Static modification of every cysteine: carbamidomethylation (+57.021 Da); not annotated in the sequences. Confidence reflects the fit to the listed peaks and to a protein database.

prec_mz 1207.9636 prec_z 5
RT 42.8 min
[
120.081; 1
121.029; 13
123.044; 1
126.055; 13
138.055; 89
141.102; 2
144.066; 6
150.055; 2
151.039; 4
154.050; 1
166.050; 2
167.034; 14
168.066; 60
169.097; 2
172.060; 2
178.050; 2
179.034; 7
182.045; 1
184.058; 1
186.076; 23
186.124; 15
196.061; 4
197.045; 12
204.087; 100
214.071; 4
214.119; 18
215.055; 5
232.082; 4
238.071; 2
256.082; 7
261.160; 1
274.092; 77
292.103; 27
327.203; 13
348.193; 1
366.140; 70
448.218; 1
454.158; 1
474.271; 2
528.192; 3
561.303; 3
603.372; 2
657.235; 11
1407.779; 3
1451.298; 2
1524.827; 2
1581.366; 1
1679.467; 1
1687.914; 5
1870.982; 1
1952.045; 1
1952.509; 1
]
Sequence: not identified

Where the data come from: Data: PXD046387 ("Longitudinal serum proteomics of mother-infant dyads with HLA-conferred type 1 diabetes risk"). The sample was taken from Homo sapiens. The sample: material: serum; clinical group: HLA-conferred type 1 diabetes risk; time: time of delivery. Proteins were proteolysed with trypsin. Mass spectrometer: Q Exactive HF. Fragmentation method: HCD.